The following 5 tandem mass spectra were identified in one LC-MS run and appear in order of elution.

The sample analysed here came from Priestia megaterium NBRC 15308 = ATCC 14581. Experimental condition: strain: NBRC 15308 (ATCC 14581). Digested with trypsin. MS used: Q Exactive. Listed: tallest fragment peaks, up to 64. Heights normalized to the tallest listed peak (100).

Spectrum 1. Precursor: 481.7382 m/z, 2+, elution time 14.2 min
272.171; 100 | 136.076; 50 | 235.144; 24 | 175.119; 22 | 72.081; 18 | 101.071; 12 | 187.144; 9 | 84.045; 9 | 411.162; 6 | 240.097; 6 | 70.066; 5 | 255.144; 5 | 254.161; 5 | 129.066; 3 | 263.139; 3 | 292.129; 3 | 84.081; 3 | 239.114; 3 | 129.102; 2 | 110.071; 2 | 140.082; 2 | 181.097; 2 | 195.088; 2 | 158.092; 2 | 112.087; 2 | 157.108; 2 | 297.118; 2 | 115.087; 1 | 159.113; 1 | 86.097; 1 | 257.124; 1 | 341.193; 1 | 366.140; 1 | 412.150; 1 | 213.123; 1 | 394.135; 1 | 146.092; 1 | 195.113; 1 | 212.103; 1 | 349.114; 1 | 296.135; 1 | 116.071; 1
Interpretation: VYQQGDPR [85%]
Ion assignments:
272.171; 100 = y2 | 136.076; 50 = imm(Y) | 235.144; 24 = a2 | 175.119; 22 = y1 | 72.081; 18 = imm(V) | 101.071; 12 = imm(Q) | 187.144; 9 = ? | 84.045; 9 = imm(Q-NH3) | 411.162; 6 = ? | 240.097; 6 = ? | 70.066; 5 = imm(P) | 255.144; 5 = y2-NH3 | 254.161; 5 = y2-H2O | 129.066; 3 = ? | 263.139; 3 = b2 | 292.129; 3 = YQ internal | 84.081; 3 = ? | 239.114; 3 = ? | 129.102; 2 = ? | 110.071; 2 = ? | 140.082; 2 = ? | 181.097; 2 = ? | 195.088; 2 = ? | 158.092; 2 = y1-NH3 | 112.087; 2 = imm(R-NH3) | 157.108; 2 = y1-H2O | 297.118; 2 = ? | 115.087; 1 = ? | 159.113; 1 = ? | 86.097; 1 = ? | 257.124; 1 = QQ internal | 341.193; 1 = ? | 366.140; 1 = ? | 412.150; 1 = ? | 213.123; 1 = ? | 394.135; 1 = ? | 146.092; 1 = ? | 195.113; 1 = ? | 212.103; 1 = ? | 349.114; 1 = ? | 296.135; 1 = ? | 116.071; 1 = ?

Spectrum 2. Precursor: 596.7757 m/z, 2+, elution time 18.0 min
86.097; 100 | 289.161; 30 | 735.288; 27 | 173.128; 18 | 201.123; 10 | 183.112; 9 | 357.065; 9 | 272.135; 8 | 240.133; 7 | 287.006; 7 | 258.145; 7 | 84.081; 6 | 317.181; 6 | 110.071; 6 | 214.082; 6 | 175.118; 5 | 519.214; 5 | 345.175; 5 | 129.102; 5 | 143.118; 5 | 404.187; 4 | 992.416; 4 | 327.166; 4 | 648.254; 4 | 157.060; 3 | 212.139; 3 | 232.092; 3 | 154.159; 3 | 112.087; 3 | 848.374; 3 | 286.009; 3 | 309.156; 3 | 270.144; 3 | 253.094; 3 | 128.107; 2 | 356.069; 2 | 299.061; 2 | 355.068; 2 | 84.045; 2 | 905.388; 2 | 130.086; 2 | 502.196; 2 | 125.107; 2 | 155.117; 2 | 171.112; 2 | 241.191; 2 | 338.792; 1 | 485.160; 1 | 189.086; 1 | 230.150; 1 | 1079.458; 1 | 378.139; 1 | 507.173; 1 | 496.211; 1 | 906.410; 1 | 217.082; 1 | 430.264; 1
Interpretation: ISSGISEDDNR [99%]
Ion assignments:
86.097; 100 = imm(L/I) | 289.161; 30 = y2 | 735.288; 27 = y6 | 173.128; 18 = a2 | 201.123; 10 = b2 | 183.112; 9 = b2-H2O | 357.065; 9 = ? | 272.135; 8 = y2-NH3 | 240.133; 7 = SGI-H2O internal | 287.006; 7 = ? | 258.145; 7 = SGI internal | 84.081; 6 = ? | 317.181; 6 = a4 | 110.071; 6 = ? | 214.082; 6 = SSG-H2O internal | 175.118; 5 = y1 | 519.214; 5 = y4 | 345.175; 5 = b4 | 129.102; 5 = ? | 143.118; 5 = GI-CO internal | 404.187; 4 = y3 | 992.416; 4 = y9 | 327.166; 4 = b4-H2O | 648.254; 4 = y5 | 157.060; 3 = ? | 212.139; 3 = ? | 232.092; 3 = SSG internal | 154.159; 3 = ? | 112.087; 3 = imm(R-NH3) | 848.374; 3 = y7 | 286.009; 3 = ? | 309.156; 3 = ? | 270.144; 3 = b3-H2O | 253.094; 3 = ? | 128.107; 2 = ? | 356.069; 2 = ? | 299.061; 2 = ? | 355.068; 2 = ? | 84.045; 2 = imm(E-H2O) | 905.388; 2 = y8 | 130.086; 2 = ? | 502.196; 2 = ? | 125.107; 2 = ? | 155.117; 2 = ? | 171.112; 2 = GI internal | 241.191; 2 = ? | 338.792; 1 = ? | 485.160; 1 = ? | 189.086; 1 = SE-CO internal | 230.150; 1 = ? | 1079.458; 1 = y10 | 378.139; 1 = ? | 507.173; 1 = ? | 496.211; 1 = ? | 906.410; 1 = ? | 217.082; 1 = SE internal | 430.264; 1 = ?

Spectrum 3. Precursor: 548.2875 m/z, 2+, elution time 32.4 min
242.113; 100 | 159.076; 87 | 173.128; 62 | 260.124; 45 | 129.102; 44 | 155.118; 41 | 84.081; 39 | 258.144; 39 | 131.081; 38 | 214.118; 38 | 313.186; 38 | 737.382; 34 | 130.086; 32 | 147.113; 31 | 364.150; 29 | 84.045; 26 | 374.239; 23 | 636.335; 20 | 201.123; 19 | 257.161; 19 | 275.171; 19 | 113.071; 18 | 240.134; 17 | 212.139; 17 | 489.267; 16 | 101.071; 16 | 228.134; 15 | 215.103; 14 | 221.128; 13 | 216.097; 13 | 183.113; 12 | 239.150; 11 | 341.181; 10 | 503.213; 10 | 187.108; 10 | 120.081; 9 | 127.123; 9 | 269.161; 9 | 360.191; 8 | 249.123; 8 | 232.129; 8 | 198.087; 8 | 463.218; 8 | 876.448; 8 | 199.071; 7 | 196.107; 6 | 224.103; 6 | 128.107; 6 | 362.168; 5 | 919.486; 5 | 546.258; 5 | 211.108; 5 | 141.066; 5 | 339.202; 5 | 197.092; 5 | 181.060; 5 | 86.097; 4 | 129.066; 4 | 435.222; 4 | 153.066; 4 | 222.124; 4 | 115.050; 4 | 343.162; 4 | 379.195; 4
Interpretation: TGTVTFDVQK [99%]
Ion assignments:
242.113; 100 = b3-H2O | 159.076; 87 = b2 | 173.128; 62 = TV-CO internal | 260.124; 45 = b3 | 129.102; 44 = y1-H2O | 155.118; 41 = ? | 84.081; 39 = imm(K-NH3) | 258.144; 39 = y2-NH3 | 131.081; 38 = a2 | 214.118; 38 = ? | 313.186; 38 = ? | 737.382; 34 = y6 | 130.086; 32 = y1-NH3 | 147.113; 31 = y1 | 364.150; 29 = TFD internal | 84.045; 26 = imm(Q-NH3) | 374.239; 23 = y3 | 636.335; 20 = y5 | 201.123; 19 = TV internal | 257.161; 19 = y2-H2O | 275.171; 19 = y2 | 113.071; 18 = ? | 240.134; 17 = ? | 212.139; 17 = ? | 489.267; 16 = y4 | 101.071; 16 = imm(Q) | 228.134; 15 = VQ internal | 215.103; 14 = DV internal | 221.128; 13 = TF-CO internal | 216.097; 13 = ? | 183.113; 12 = TV-H2O internal | 239.150; 11 = ? | 341.181; 10 = b4-H2O | 503.213; 10 = ? | 187.108; 10 = DV-CO internal | 120.081; 9 = imm(F) | 127.123; 9 = ? | 269.161; 9 = ? | 360.191; 8 = y6-H2O²⁺ | 249.123; 8 = TF internal | 232.129; 8 = a3 | 198.087; 8 = ? | 463.218; 8 = VTFD internal | 876.448; 8 = ? | 199.071; 7 = ? | 196.107; 6 = ? | 224.103; 6 = ? | 128.107; 6 = ? | 362.168; 5 = FDV internal | 919.486; 5 = y8-H2O | 546.258; 5 = ? | 211.108; 5 = ? | 141.066; 5 = b2-H2O | 339.202; 5 = ? | 197.092; 5 = ? | 181.060; 5 = ? | 86.097; 4 = ? | 129.066; 4 = ? | 435.222; 4 = ? | 153.066; 4 = ? | 222.124; 4 = ? | 115.050; 4 = ? | 343.162; 4 = DVQ internal | 379.195; 4 = ?

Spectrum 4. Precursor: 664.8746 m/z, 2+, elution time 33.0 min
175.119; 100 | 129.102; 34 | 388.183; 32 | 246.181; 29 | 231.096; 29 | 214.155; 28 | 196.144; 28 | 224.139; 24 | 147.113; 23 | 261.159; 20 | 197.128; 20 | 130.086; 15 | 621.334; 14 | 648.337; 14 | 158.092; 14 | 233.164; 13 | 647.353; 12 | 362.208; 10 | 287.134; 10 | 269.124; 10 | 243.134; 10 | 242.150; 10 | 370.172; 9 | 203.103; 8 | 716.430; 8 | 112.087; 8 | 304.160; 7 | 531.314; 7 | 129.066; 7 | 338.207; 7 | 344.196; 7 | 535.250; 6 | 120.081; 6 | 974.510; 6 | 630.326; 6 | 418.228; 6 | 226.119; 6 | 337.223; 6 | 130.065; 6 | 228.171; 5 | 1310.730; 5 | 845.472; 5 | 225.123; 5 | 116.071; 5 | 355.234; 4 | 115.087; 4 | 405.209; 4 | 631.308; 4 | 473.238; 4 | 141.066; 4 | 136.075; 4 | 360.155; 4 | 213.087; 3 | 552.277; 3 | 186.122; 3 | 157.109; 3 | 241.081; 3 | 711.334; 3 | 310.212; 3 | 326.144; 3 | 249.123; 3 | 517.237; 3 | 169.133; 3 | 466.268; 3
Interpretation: QLIEEGKLGDVK [99%]
Ion assignments:
175.119; 100 = ? | 129.102; 34 = y1-H2O | 388.183; 32 = ? | 246.181; 29 = y2 | 231.096; 29 = ? | 214.155; 28 = a2 | 196.144; 28 = ? | 224.139; 24 = b2-H2O | 147.113; 23 = y1 | 261.159; 20 = ? | 197.128; 20 = ? | 130.086; 15 = y1-NH3 | 621.334; 14 = ? | 648.337; 14 = ? | 158.092; 14 = ? | 233.164; 13 = ? | 647.353; 12 = ? | 362.208; 10 = ? | 287.134; 10 = ? | 269.124; 10 = ? | 243.134; 10 = ? | 242.150; 10 = b2 | 370.172; 9 = ? | 203.103; 8 = ? | 716.430; 8 = y7 | 112.087; 8 = ? | 304.160; 7 = ? | 531.314; 7 = y5 | 129.066; 7 = ? | 338.207; 7 = b3-NH3 | 344.196; 7 = ? | 535.250; 6 = ? | 120.081; 6 = ? | 974.510; 6 = y9 | 630.326; 6 = ? | 418.228; 6 = y4 | 226.119; 6 = ? | 337.223; 6 = b3-H2O | 130.065; 6 = ? | 228.171; 5 = y2-H2O | 1310.730; 5 = ? | 845.472; 5 = y8 | 225.123; 5 = b2-NH3 | 116.071; 5 = ? | 355.234; 4 = b3 | 115.087; 4 = ? | 405.209; 4 = ? | 631.308; 4 = ? | 473.238; 4 = ? | 141.066; 4 = ? | 136.075; 4 = ? | 360.155; 4 = ? | 213.087; 3 = ? | 552.277; 3 = ? | 186.122; 3 = ? | 157.109; 3 = ? | 241.081; 3 = ? | 711.334; 3 = ? | 310.212; 3 = ? | 326.144; 3 = ? | 249.123; 3 = ? | 517.237; 3 = ? | 169.133; 3 = ? | 466.268; 3 = b4-H2O

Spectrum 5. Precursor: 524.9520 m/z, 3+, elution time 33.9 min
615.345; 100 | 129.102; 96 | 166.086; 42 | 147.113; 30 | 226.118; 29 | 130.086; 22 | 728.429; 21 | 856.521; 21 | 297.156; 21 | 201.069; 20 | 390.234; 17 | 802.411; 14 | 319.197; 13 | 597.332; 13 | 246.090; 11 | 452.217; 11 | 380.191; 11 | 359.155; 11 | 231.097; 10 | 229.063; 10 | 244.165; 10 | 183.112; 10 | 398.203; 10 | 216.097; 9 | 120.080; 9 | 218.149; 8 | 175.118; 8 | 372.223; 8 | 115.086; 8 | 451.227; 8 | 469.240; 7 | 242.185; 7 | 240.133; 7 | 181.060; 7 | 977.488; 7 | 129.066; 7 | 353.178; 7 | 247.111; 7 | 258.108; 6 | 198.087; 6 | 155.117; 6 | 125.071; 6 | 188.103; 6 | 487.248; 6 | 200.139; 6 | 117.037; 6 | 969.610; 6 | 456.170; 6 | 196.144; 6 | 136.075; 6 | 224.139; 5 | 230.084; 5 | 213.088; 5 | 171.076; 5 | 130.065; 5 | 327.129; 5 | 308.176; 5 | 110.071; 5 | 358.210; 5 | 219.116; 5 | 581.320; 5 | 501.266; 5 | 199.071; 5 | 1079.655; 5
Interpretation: MNTEQLKIPQATAK [99%]
Ion assignments:
615.345; 100 = y6 | 129.102; 96 = y1-H2O | 166.086; 42 = ? | 147.113; 30 = y1 | 226.118; 29 = ? | 130.086; 22 = y1-NH3 | 728.429; 21 = y7 | 856.521; 21 = y8 | 297.156; 21 = PQA internal | 201.069; 20 = ? | 390.234; 17 = y4 | 802.411; 14 = ? | 319.197; 13 = y3 | 597.332; 13 = y6-H2O | 246.090; 11 = b2 | 452.217; 11 = ? | 380.191; 11 = ? | 359.155; 11 = TEQ internal | 231.097; 10 = ? | 229.063; 10 = b2-NH3 | 244.165; 10 = ? | 183.112; 10 = ? | 398.203; 10 = PQAT internal | 216.097; 9 = ? | 120.080; 9 = ? | 218.149; 8 = y2 | 175.118; 8 = ? | 372.223; 8 = y4-H2O | 115.086; 8 = ? | 451.227; 8 = ? | 469.240; 7 = PQATA internal | 242.185; 7 = ? | 240.133; 7 = ? | 181.060; 7 = ? | 977.488; 7 = ? | 129.066; 7 = ? | 353.178; 7 = ? | 247.111; 7 = ? | 258.108; 6 = ? | 198.087; 6 = ? | 155.117; 6 = ? | 125.071; 6 = ? | 188.103; 6 = ? | 487.248; 6 = ? | 200.139; 6 = y2-H2O | 117.037; 6 = ? | 969.610; 6 = y9 | 456.170; 6 = ? | 196.144; 6 = ? | 136.075; 6 = ? | 224.139; 5 = ? | 230.084; 5 = ? | 213.088; 5 = ? | 171.076; 5 = ? | 130.065; 5 = ? | 327.129; 5 = ? | 308.176; 5 = y6²⁺ | 110.071; 5 = ? | 358.210; 5 = ? | 219.116; 5 = ? | 581.320; 5 = ? | 501.266; 5 = y5-NH3 | 199.071; 5 = ? | 1079.655; 5 = y10-H2O